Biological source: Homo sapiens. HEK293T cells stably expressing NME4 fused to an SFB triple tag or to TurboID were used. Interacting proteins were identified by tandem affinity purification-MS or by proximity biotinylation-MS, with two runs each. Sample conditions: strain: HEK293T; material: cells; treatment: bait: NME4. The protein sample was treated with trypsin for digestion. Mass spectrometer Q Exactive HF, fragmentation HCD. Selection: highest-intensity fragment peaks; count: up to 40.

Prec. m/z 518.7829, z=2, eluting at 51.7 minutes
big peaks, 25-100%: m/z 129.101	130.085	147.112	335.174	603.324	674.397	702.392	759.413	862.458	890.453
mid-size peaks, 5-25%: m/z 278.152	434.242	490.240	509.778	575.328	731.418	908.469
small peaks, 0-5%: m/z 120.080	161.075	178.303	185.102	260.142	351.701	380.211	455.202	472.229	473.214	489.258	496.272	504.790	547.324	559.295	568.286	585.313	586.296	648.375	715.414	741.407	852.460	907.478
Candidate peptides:
* (fo)-RGFTLVGMK - 90%
Modified residues: formylation on the N-terminus | Error: -2.2 ppm | Bond coverage: 7 of 8 | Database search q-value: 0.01 | Protein match: Nucleoside diphosphate kinase, mitochondrial (NME4, O00746) | Location: 64-72 | Neutral mass: 1035.551 Da | Order not fixed by the main ion series: G2-F3
Fragment annotation: 759.41 b7+, 603.32 b5+, 862.46 a8+, 147.11 y1+, 335.17 y3+, 890.45 b8+, 702.39 b6+, 674.40 a6+, 129.10 y1-H2O+, 130.09 y1-NH3+, 278.15 y2+, 575.33 a5+, 434.24 y4+, 490.24 b4+, 509.78 parent-H2O++, 731.42 a7+, 351.70 b6++, 648.38 y6+, 852.46 y8+, 185.10 b1+, 473.21 b4-NH3+, 380.21 b7++, 547.32 y5+, 586.30 b5-NH3+, 585.31 b5-H2O+, 472.23 b4-H2O+, 260.14 y2-H2O+, 741.41 b7-H2O+, 120.08 Imm-F